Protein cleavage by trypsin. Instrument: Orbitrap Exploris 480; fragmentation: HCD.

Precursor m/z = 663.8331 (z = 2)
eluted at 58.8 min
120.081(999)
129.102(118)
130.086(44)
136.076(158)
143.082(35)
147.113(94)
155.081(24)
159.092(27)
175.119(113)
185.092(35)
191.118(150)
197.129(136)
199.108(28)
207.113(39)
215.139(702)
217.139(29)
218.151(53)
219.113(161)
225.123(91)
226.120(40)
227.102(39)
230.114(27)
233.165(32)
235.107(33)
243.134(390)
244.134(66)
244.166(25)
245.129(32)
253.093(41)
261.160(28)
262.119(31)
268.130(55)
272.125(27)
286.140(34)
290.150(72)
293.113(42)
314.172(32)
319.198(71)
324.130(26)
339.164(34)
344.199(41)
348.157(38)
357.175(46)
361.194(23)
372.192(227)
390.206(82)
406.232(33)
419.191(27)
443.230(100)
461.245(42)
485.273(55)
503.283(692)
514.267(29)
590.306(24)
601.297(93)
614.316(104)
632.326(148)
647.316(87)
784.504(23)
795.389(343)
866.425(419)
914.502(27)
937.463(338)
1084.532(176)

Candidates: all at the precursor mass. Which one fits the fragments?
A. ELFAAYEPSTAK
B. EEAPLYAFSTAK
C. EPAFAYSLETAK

A

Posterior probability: 99%
Matched peaks: 147.11 -> y1 +K, 218.15 -> y2 +A, 319.20 -> y3 +T, 406.23 -> y4 +S, 503.28 -> y5 +P, 632.33 -> y6 +E, 795.39 -> y7 +Y, 866.43 -> y8 +A, 937.46 -> y9 +A, 1084.53 -> y10 +F, 243.13 -> b2 +EL, 390.21 -> b3 +F, 461.25 -> b4 +A, 129.10 -> y1-H2O, 130.09 -> y1-NH3, 485.27 -> y5-H2O, 614.32 -> y6-H2O, 590.31 -> y11-H2O^2, 225.12 -> b2-H2O, 372.19 -> b3-H2O, 443.23 -> b4-H2O, 514.27 -> b5-H2O, 215.14 -> a2, 143.08 -> int. AA, 185.09 -> int. PS, 191.12 -> int. FA-CO, 199.11 -> int. EP-CO, 207.11 -> int. AY-CO, 219.11 -> int. FA, 227.10 -> int. EP, 233.17 -> int. LF-CO, 235.11 -> int. AY, 261.16 -> int. LF, 268.13 -> int. PST-H2O, 286.14 -> int. PST, 290.15 -> int. FAA, 293.11 -> int. YE, 357.18 -> int. PSTA, 120.08 -> immonium F, 136.08 -> immonium Y